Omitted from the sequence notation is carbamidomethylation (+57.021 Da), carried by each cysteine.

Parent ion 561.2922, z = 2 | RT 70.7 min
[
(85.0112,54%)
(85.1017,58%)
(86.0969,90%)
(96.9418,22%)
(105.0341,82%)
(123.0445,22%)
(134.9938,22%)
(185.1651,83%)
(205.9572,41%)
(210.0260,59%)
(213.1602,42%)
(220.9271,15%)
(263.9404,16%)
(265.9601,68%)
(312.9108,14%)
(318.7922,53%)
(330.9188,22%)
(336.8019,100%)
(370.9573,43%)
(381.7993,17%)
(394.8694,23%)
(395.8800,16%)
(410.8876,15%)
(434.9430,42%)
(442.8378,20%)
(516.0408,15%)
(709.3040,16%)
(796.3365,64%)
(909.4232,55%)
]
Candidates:
- VIISYCPNR: 90%
Monoisotopic mass: 1120.5699 Da
Precursor mass error: -0.1 ppm
Bond coverage: 3 of 8
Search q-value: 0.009
Fragment assignments:
- L/I immonium, 86.0969
- a2, 185.1651
- b2, 213.1602
- y5, 709.3040
- y6, 796.3365
- y7, 909.4232

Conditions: The study covers Leishmania tarentolae and Trypanosoma cruzi strain CL Brener. The proteins underwent trypsin digestion. Instrument | Q Exactive.